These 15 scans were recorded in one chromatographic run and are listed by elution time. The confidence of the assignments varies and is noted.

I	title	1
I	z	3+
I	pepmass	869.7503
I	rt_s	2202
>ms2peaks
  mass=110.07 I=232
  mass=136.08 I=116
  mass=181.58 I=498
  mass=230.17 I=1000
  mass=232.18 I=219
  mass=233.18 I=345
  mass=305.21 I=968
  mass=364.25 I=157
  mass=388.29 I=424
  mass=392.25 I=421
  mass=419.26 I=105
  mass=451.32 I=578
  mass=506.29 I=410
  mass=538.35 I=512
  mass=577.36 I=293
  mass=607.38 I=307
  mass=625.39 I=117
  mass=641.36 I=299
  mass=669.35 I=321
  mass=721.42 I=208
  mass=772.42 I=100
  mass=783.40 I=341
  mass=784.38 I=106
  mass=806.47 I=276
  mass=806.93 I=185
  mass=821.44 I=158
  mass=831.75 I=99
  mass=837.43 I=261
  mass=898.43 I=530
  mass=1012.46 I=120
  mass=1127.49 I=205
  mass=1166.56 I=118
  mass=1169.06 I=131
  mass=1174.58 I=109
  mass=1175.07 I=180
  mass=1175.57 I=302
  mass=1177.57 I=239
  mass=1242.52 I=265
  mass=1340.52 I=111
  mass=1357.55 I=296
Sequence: [TMTpro]-SNYNNNDDDK[TMTpro]NS[Phospho]SK[TMTpro] (0.90)
Monoisotopic mass: 2606.2431 Da
Source protein: WD repeat-containing protein, putative (PF3D7_1004200, Q8IJZ5)
Labelled peaks: y1 (451.32); y2 (538.35); b1 (392.25); b2 (506.29); b3 (669.35); b4 (783.40); y3-H3PO4 (607.38); y4-H3PO4 (721.42); y5-H3PO4++ (577.36); y9-H3PO4++ (806.93); a1 (364.25); a3 (641.36); imm. Y (136.08); whole tag (305.21)

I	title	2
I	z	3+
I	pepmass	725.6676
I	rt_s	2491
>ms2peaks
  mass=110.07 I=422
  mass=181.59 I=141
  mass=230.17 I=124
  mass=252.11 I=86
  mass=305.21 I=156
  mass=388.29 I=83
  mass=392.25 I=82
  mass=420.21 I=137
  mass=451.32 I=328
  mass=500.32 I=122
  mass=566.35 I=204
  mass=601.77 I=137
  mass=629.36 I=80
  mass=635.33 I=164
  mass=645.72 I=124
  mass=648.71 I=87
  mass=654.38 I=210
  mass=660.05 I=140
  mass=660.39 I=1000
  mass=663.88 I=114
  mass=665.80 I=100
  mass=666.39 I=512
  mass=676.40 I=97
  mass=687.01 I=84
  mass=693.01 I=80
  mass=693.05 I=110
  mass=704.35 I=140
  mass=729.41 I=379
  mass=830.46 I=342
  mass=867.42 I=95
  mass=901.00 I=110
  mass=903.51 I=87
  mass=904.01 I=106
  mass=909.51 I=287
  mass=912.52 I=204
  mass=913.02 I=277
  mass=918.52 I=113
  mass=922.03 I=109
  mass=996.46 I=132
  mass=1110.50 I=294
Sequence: [TMTpro]-SQDS[Phospho]YENHTYDK[TMTpro] (0.99)
Monoisotopic mass: 2173.9814 Da
Source protein: Regulator of chromosome condensation, putative (PF3D7_0711500, C0H4M6)
Labelled peaks: y1 (451.32); y2 (566.35); y3 (729.41); y4 (830.46); b1 (392.25); b3 (635.33); b4-H3PO4 (704.35); b5-H3PO4 (867.42); b6-H3PO4 (996.46); b7-H3PO4 (1110.50); p-H3PO4+++ (693.01); imm. H (110.07); whole tag (305.21)

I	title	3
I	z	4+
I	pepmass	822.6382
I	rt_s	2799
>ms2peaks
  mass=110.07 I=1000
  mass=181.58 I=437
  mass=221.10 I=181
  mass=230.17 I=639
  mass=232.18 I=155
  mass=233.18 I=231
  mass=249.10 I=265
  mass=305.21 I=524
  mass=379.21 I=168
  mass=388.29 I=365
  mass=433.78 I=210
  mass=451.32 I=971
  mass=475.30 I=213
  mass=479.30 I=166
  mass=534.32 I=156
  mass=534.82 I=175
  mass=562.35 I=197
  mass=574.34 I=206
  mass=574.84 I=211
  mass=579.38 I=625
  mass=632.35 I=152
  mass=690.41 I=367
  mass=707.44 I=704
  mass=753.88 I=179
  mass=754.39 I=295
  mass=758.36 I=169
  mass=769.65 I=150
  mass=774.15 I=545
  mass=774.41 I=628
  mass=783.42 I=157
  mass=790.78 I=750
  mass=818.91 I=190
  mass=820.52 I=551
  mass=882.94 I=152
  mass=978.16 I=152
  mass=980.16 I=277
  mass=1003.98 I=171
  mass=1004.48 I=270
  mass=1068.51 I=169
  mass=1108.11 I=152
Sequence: [TMTpro]-K[TMTpro]ET[Phospho]T[Phospho]DDEDEQQDQHLQQK[TMTpro] (0.90)
Monoisotopic mass: 3286.5214 Da
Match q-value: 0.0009
Source protein: Zinc finger protein, putative (PF3D7_1008100, Q8IJW2)
Labelled peaks: y1 (451.32); y2 (579.38); y3 (707.44); y4 (820.52); y5++ (479.30); b2++ (433.78); y2-NH3 (562.35); y3-NH3 (690.41); y6-NH3++ (534.82); b3-H3PO4++ (475.30); QHL internal (379.21); imm. H (110.07); whole tag (305.21)

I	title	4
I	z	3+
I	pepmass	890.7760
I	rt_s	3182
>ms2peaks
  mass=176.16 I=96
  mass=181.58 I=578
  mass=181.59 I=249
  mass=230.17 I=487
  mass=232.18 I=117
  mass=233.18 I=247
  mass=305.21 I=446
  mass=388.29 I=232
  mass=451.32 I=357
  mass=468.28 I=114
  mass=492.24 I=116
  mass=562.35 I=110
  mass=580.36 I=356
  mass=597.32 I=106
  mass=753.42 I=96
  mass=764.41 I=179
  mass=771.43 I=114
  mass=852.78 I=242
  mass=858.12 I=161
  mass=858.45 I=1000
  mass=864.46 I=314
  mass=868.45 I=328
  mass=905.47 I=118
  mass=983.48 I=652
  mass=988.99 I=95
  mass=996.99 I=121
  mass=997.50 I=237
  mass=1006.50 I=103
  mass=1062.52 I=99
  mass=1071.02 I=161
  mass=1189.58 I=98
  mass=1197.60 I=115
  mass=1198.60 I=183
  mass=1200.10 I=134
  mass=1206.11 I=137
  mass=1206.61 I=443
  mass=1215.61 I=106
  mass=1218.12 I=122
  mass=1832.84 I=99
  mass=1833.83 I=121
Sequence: [TMTpro]-YERDDTK[TMTpro]YES[Phospho]DEK[TMTpro] (0.95)
Monoisotopic mass: 2669.3043 Da
Source protein: Ubiquitin-like protein, putative (PF3D7_0922100, Q8I2T2)
Labelled peaks: y1 (451.32); y2 (580.36); b1 (468.28); b2 (597.32); b3 (753.42); b4 (868.45); b5 (983.48); b5++ (492.24); y2-H2O (562.35); y4-H3PO4 (764.41); b11-H3PO4++ (996.99); p-H3PO4+++ (858.12); whole tag (305.21); b11-H3PO4++ M+1 (997.50)

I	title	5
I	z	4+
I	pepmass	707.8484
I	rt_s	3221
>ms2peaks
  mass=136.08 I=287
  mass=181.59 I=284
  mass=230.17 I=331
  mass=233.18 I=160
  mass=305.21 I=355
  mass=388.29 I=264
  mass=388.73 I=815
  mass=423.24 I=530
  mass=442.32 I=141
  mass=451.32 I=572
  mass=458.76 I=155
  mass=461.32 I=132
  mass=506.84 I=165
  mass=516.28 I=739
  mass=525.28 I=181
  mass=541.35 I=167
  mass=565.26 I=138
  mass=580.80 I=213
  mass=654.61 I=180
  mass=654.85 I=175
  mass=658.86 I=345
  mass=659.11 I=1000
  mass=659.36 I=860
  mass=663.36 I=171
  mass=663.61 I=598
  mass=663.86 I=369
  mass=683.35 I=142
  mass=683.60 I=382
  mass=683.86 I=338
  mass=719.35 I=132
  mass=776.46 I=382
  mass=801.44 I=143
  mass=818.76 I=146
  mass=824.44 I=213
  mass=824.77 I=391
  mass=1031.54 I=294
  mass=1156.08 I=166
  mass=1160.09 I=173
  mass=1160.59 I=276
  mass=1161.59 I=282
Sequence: [TMTpro]-RISDS[Phospho]ADEYNNS[Phospho]EK[TMTpro]K[TMTpro] (0.99)
Monoisotopic mass: 2827.3612 Da
Source protein: Nuclear polyadenylated RNA-binding protein NAB2, putative (PF3D7_0623100, C6KT67)
Labelled peaks: y1 (451.32); y2++ (442.32); y3++ (506.84); b1 (461.32); b4 (776.46); b4++ (388.73); b7++ (565.26); y4-H3PO4++ (541.35); y8-H3PO4++ (801.44); b5-H3PO4++ (423.24); b6-H3PO4++ (458.76); b7-H3PO4 (1031.54); b7-H3PO4++ (516.28); b8-H3PO4 (1160.59); b8-H3PO4++ (580.80); b10-H3PO4++ (719.35); p-H3PO4++++ (683.35); imm. Y (136.08); whole tag (305.21); p-H3PO4++++ M+1 (683.60); p-H3PO4++++ M+2 (683.86); b8-H3PO4 M+1 (1161.59)

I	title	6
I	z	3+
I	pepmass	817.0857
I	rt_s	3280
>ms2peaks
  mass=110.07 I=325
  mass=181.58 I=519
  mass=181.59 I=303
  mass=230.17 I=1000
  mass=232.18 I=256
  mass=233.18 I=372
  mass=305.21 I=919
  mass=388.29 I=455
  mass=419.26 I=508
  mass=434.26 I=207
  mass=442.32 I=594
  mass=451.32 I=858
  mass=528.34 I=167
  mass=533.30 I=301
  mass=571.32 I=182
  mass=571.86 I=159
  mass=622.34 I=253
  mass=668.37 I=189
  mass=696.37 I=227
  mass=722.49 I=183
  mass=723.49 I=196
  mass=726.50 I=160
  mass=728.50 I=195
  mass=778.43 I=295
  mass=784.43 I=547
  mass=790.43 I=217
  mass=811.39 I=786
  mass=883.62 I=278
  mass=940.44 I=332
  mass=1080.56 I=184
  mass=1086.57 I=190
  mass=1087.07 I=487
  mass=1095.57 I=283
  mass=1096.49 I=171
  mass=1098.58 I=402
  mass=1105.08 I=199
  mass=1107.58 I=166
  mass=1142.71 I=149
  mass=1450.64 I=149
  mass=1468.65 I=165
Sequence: [TMTpro]-TTDGNS[Phospho]TEFNDK[TMTpro]K[TMTpro] (0.65); [TMTpro]-TTDGNST[Phospho]EFNDK[TMTpro]K[TMTpro] (0.20)
Same sequence; the site is what is uncertain.
Source protein: Uncharacterized protein MAL13P1.336 (MAL13P1.336, Q8ID39)
Labelled peaks under the best match: y1 (451.32); y2 (883.62); y2++ (442.32); b3 (622.34); b11-H3PO4 (1468.65); p-H3PO4+++ (784.43); whole tag (305.21)

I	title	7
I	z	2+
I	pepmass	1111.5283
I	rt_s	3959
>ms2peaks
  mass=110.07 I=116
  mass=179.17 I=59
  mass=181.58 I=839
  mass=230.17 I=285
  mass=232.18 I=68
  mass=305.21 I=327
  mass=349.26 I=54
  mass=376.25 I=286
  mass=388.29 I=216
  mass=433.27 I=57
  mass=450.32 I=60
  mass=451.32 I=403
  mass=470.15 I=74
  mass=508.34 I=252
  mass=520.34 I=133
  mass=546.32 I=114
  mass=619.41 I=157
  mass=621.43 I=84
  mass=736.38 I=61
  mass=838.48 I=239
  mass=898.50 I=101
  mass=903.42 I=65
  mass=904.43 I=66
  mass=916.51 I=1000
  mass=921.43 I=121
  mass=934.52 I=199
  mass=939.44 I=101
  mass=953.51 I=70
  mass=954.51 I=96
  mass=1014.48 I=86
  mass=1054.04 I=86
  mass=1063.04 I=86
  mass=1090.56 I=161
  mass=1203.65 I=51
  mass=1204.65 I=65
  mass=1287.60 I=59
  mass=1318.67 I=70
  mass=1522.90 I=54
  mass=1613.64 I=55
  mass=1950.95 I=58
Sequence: [TMTpro]-ATS[Phospho]MEDIHDGC[Carbamidomethyl]IGK[TMTpro] (0.80); [TMTpro]-AT[Phospho]SMEDIHDGC[Carbamidomethyl]IGK[TMTpro] (0.20)
Same sequence; the site is what is uncertain.
Source protein: Uncharacterized protein (PF3D7_1428900, Q8ILH5)
Labelled peaks under the best match: y1 (451.32); y2 (508.34); y3 (621.43); y5 (838.48); y6 (953.51); y7 (1090.56); y8 (1203.65); y9 (1318.67); b1 (376.25); b3-H3PO4 (546.32); b6-H3PO4 (921.43); HDGC[Carbamidomethyl] internal (470.15); imm. H (110.07); whole tag (305.21); y8 M+1 (1204.65)

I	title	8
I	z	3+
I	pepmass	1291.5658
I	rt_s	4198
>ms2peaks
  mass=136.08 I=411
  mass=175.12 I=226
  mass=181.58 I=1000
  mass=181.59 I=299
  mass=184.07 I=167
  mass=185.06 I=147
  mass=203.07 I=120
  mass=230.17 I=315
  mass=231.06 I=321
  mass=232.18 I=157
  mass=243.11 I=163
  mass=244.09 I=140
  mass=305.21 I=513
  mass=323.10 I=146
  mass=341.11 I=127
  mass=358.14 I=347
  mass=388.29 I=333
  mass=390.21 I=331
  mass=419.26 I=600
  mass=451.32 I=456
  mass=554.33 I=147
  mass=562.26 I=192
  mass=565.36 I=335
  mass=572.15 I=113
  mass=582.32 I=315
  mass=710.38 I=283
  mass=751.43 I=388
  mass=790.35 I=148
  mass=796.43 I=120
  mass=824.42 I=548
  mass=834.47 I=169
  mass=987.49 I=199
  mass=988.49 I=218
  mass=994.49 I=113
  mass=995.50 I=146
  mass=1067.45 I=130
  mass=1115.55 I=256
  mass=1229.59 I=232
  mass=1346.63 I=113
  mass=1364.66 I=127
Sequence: [TMTpro]-NYQNYQNYQNDQNDQIVSNS[Phospho]C[Carbamidomethyl]M[Oxidation]GENK[TMTpro] (0.40); [TMTpro]-NYQNYQNYQNDQNDQIVS[Phospho]NSC[Carbamidomethyl]M[Oxidation]GENK[TMTpro] (0.40)
Same sequence; the site is what is uncertain.
Source protein: Copper-transporting ATPase (PF3D7_0904900, Q8I3A0)
Labelled peaks under the best match: y1 (451.32); y2 (565.36); y4 (751.43); b1 (419.26); b2 (582.32); b3 (710.38); b4 (824.42); b5 (987.49); b6 (1115.55); b7 (1229.59); y5-CH4SO (834.47); y6-CH4SO (994.49); a2 (554.33); a4 (796.43); QND internal (358.14); imm. Y (136.08); whole tag (305.21); b5 M+1 (988.49)

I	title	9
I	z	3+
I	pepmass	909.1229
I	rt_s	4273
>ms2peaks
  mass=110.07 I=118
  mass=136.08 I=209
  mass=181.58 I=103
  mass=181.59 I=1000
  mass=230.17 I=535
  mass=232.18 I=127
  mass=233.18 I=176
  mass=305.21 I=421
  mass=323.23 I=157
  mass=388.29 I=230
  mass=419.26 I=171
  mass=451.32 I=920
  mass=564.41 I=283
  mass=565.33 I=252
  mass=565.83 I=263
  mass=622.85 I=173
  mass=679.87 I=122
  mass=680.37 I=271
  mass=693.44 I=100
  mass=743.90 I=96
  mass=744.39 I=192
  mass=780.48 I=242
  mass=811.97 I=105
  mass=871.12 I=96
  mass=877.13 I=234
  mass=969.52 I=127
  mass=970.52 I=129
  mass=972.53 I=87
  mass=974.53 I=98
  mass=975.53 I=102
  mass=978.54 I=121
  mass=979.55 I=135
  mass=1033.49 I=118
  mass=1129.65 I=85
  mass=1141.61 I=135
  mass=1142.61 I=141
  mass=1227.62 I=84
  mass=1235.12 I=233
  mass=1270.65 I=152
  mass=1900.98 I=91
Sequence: [TMTpro]-NK[TMTpro]YDNNEYS[Phospho]ESEIK[TMTpro] (0.95)
Monoisotopic mass: 2724.3465 Da
Source protein: Protein DOP1 homolog PFC0245c (PFC0245c, O97239)
Labelled peaks: y1 (451.32); y2 (564.41); y3 (693.44); y4 (780.48); b1 (419.26); b4 (1129.65); b4++ (565.33); b7++ (743.90); y6-H3PO4 (978.54); y7-H3PO4 (1141.61); y8-H3PO4 (1270.65); imm. Y (136.08); whole tag (305.21); b4++ M+1 (565.83); y6-H3PO4 M+1 (979.55); y7-H3PO4 M+1 (1142.61)

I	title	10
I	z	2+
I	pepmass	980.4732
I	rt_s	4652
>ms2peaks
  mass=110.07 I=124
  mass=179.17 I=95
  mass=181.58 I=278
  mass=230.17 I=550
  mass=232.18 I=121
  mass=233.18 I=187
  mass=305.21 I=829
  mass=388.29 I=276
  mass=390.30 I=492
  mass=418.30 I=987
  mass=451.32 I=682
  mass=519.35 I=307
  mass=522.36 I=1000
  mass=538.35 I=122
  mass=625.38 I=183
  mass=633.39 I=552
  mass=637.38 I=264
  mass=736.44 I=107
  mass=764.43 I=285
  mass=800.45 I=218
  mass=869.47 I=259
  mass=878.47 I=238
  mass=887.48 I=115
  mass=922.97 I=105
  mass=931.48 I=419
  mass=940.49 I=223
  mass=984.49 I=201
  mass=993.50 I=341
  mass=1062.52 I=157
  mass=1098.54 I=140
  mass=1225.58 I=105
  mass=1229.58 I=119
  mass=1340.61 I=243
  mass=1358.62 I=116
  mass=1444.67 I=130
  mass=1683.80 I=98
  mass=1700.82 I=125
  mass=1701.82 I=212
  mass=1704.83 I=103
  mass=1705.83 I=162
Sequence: [TMTpro]-LTNMNDS[Phospho]YDAK[TMTpro] (0.99)
Monoisotopic mass: 1958.9306 Da
Source protein: Ring-exported protein 2 (PF3D7_0936000, Q8I2G0)
Labelled peaks: y1 (451.32); y2 (522.36); y3 (637.38); y4 (800.45); b1 (418.30); b2 (519.35); b3 (633.39); b4 (764.43); b5 (878.47); b6 (993.50); y5-H3PO4 (869.47); y6-H3PO4 (984.49); y7-H3PO4 (1098.54); y8-H3PO4 (1229.58); y10-H3PO4 (1444.67); b7-H3PO4 (1062.52); b8-H3PO4 (1225.58); b9-H3PO4 (1340.61); a1 (390.30); a4 (736.44); p-H3PO4++ (931.48); whole tag (305.21)

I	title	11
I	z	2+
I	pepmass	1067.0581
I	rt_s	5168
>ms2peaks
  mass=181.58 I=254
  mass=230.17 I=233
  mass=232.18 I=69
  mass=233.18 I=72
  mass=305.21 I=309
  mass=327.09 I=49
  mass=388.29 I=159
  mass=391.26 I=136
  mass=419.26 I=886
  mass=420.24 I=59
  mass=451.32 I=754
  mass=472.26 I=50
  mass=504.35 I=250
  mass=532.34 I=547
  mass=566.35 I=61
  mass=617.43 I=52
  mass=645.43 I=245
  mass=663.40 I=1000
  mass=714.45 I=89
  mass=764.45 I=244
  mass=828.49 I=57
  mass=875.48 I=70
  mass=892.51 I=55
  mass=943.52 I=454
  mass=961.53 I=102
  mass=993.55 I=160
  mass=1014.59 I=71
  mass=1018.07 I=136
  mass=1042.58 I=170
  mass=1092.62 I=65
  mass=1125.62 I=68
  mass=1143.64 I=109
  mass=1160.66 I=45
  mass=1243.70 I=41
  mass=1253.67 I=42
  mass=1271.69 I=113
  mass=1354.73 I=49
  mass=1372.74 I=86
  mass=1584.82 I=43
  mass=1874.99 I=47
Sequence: [TMTpro]-NILS[Phospho]NDVTQTPDK[TMTpro] (0.99)
Monoisotopic mass: 2132.1012 Da
Source protein: Replication protein A1, small (PF3D7_0904800, Q8I3A1)
Labelled peaks: y1 (451.32); y2 (566.35); y3 (663.40); y4 (764.45); y5 (892.51); y6 (993.55); y7 (1092.62); b1 (419.26); b2 (532.34); b3 (645.43); y5-NH3 (875.48); b4-H3PO4 (714.45); b5-H3PO4 (828.49); b6-H3PO4 (943.52); b7-H3PO4 (1042.58); b8-H3PO4 (1143.64); b9-H3PO4 (1271.69); b10-H3PO4 (1372.74); b12-H3PO4 (1584.82); a1 (391.26); a2 (504.35); a3 (617.43); p-H3PO4++ (1018.07); whole tag (305.21)

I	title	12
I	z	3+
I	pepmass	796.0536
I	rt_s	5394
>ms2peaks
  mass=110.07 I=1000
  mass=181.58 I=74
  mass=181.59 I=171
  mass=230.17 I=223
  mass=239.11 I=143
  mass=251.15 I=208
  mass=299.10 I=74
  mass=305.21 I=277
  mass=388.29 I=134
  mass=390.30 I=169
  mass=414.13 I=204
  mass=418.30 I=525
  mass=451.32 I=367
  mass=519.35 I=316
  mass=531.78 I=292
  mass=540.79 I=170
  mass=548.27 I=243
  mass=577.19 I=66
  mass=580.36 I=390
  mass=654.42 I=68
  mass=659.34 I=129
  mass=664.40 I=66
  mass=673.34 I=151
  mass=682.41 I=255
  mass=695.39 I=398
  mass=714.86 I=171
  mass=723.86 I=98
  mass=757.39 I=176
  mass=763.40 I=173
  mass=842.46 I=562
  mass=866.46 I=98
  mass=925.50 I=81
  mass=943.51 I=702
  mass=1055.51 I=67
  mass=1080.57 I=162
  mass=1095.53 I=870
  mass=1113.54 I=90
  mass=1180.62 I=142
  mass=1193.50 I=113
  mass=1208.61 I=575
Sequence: [TMTpro]-ITYDS[Phospho]NDLHTFDEK[TMTpro] (0.99)
Monoisotopic mass: 2385.1387 Da
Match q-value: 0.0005
Source protein: Uncharacterized protein (PF3D7_1221300, Q8I5K0)
Labelled peaks: y1 (451.32); y2 (580.36); y3 (695.39); y4 (842.46); y5 (943.51); y6 (1080.57); y6++ (540.79); b1 (418.30); b2 (519.35); b3 (682.41); b7 (1193.50); y5-H2O (925.50); y6-H2O++ (531.78); b3-H2O (664.40); b5-H3PO4 (866.46); b7-H3PO4 (1095.53); b8-H3PO4 (1208.61); b9-H3PO4++ (673.34); b10-H3PO4++ (723.86); a1 (390.30); a3 (654.42); p-H3PO4+++ (763.40); HT internal (239.11); LH internal (251.15); imm. H (110.07); whole tag (305.21)

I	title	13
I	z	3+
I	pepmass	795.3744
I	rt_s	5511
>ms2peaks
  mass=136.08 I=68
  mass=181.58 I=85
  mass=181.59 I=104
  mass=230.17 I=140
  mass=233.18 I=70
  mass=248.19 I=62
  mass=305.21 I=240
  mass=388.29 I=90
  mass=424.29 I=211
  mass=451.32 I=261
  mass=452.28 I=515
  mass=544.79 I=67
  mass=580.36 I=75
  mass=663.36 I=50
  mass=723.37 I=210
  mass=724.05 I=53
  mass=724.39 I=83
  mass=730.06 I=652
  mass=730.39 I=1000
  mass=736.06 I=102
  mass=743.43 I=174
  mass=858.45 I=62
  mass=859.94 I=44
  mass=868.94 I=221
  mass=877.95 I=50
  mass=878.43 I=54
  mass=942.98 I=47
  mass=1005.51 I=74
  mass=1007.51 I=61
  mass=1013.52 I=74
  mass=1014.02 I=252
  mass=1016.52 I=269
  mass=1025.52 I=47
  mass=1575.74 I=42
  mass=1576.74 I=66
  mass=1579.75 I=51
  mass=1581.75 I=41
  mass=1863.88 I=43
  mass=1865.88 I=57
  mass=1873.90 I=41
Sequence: [TMTpro]-FPSTGS[Phospho]S[Phospho]RLEDYEK[TMTpro] (0.30); [TMTpro]-FPS[Phospho]TGSS[Phospho]RLEDYEK[TMTpro] (0.30); [TMTpro]-FPST[Phospho]GSS[Phospho]RLEDYEK[TMTpro] (0.15); [TMTpro]-FPS[Phospho]TGS[Phospho]SRLEDYEK[TMTpro] (0.05)
Same sequence; the site is what is uncertain.
Source protein: Plasmodium RESA N-terminal domain-containing protein (PF3D7_0401800, Q8I207)
Labelled peaks under the best match: y1 (451.32); y2 (580.36); y3 (743.43); y4 (858.45); b1 (452.28); y8-H3PO4++ (663.36); a1 (424.29); imm. Y (136.08); whole tag (305.21)

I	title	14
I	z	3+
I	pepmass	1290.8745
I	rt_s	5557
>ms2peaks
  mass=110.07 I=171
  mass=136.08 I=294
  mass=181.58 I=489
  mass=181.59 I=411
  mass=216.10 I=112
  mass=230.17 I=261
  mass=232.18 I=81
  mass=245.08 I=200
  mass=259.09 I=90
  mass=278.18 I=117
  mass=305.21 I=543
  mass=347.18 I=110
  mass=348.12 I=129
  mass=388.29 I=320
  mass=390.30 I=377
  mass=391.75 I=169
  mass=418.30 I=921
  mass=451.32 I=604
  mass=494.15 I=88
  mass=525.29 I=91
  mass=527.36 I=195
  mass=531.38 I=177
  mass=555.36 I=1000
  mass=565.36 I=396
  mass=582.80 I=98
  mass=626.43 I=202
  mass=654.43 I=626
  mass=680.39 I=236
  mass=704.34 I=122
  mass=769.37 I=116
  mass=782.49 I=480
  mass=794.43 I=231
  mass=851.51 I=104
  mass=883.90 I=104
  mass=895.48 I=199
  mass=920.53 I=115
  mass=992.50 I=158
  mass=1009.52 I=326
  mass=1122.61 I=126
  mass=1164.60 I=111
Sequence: [TMTpro]-IHVQSS[Phospho]EDENEDDEEYDS[Phospho]YINTNDNK[TMTpro] (0.25); [TMTpro]-IHVQS[Phospho]S[Phospho]EDENEDDEEYDSYINTNDNK[TMTpro] (0.15); [TMTpro]-IHVQS[Phospho]SEDENEDDEEYDS[Phospho]YINTNDNK[TMTpro] (0.10); [TMTpro]-IHVQSS[Phospho]EDENEDDEEYDSY[Phospho]INTNDNK[TMTpro] (0.10)
Same sequence; the site is what is uncertain.
Labelled peaks under the best match: y1 (451.32); y2 (565.36); y3 (680.39); y4 (794.43); y5 (895.48); y6 (1009.52); y7 (1122.61); b1 (418.30); b2 (555.36); b2++ (278.18); b3 (654.43); b4 (782.49); b4++ (391.75); y6-NH3 (992.50); b5-H2O (851.51); a1 (390.30); a2 (527.36); a3 (626.43); QS internal (216.10); ED internal (245.08); EE internal (259.09); imm. H (110.07); imm. Y (136.08); whole tag (305.21)

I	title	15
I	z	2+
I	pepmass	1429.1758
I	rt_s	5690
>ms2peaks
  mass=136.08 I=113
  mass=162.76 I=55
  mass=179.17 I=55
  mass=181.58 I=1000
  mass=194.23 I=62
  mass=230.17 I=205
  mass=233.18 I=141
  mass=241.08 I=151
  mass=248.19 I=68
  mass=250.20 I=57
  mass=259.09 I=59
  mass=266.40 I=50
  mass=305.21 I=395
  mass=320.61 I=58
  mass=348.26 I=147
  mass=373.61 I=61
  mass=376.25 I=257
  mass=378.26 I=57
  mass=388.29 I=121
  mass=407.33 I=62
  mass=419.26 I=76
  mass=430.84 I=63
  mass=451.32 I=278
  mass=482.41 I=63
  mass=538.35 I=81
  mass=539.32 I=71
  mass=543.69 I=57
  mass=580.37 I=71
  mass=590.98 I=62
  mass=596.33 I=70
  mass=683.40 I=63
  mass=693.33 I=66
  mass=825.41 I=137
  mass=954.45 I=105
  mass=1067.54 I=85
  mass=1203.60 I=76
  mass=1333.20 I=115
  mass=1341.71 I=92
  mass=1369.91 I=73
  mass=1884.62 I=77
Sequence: [TMTpro]-AYGNDELY[Phospho]LNPAQRS[Phospho]YSK[TMTpro] (0.55); [TMTpro]-AYGNDELYLNPAQRS[Phospho]Y[Phospho]SK[TMTpro] (0.10); [TMTpro]-AYGNDELYLNPAQRS[Phospho]YS[Phospho]K[TMTpro] (0.10); [TMTpro]-AYGNDELY[Phospho]LNPAQRSY[Phospho]SK[TMTpro] (0.05)
Same sequence; the site is what is uncertain.
Source protein: Major facilitator superfamily-related transporter, putative (PF3D7_0614300, C6KSY4)
Labelled peaks under the best match: y1 (451.32); y2 (538.35); b1 (376.25); b2 (539.32); b3 (596.33); b5 (825.41); b6 (954.45); b7 (1067.54); y3-H2O (683.40); a1 (348.26); imm. Y (136.08); whole tag (305.21)

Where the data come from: Sample from Plasmodium falciparum 3D7. Conditions of this sample: strain: 3D7; material: schizonts; treatment: compound 2 for 2 h then washout for 15 min; extract: phosphopeptides (SMOAC TiO2 and Fe-NTA), high pH reversed-phase fraction; tmt mix: PKG-GFP control, pkg T695A and pkg T695E lines (rapamycin treated), 3 biological x 2 technical replicates; fraction: 4. The proteins had been digested by trypsin. The instrument was Orbitrap Eclipse, and the fragmentation method was HCD.